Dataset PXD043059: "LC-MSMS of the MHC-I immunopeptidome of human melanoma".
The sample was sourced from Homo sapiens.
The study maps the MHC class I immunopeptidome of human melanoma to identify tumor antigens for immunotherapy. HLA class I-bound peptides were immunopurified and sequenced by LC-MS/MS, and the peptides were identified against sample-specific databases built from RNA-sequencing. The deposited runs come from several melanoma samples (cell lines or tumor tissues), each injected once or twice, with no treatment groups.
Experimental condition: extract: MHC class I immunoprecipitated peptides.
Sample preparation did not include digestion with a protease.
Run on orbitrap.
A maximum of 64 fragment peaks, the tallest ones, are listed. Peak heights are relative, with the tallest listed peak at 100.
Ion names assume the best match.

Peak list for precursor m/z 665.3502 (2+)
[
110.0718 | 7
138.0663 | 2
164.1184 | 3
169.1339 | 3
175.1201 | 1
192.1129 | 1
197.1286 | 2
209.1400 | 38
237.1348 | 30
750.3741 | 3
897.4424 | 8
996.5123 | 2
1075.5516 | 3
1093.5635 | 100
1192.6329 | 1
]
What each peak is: 175.12 [y1+ +R] | 750.37 [y8+] | 897.44 [y9+ +F] | 996.51 [y10+ +V] | 1093.56 [y11+ +P] | 1192.63 [y12+ +V] | 237.13 [b2+ +HV] | 1075.55 [y11-H2O+] | 209.14 [a2+] | 169.13 [int(VP-CO)] | 197.13 [int(VP)] | 110.07 [immonium H]
Sequence: HVPVFGSTSGSVR
Chance of being right: 99%
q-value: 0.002
Taxon: Homo sapiens
Measured neutral mass: 1328.686 Da